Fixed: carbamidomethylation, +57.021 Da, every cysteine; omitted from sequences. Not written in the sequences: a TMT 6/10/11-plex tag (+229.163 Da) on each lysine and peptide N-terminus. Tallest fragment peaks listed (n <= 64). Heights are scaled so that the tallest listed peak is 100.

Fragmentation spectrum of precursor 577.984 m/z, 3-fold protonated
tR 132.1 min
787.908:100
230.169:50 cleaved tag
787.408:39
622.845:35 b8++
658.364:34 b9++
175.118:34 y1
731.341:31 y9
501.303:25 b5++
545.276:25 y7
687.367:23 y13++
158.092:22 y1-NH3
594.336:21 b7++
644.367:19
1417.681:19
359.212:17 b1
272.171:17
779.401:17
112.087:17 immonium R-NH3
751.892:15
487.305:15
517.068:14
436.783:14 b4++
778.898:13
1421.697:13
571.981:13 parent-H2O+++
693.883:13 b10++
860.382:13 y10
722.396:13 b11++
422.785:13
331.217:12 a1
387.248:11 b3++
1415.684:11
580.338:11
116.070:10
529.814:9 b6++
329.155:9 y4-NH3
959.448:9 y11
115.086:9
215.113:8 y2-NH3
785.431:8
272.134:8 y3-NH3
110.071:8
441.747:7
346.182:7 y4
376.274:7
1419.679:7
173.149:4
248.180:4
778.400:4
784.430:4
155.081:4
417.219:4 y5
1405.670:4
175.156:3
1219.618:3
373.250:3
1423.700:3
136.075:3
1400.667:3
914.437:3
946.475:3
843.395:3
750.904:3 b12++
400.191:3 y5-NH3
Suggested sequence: EGKVEGEGAAGGGR (near certain)
PTMs: only the fixed ones | Elemental formula: C66[13C]8H124N20[15N]2O25 | Intensity explained: 53% | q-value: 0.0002 | Neutral mass: 1730.930 Da

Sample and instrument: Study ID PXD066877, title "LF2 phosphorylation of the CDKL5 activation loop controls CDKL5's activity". Source organism: Chlamydomonas reinhardtii. Experimental condition: method: TMT 6-plex, Q Exactive Plus. Digestion protease: trypsin. The method of fragmentation was HCD.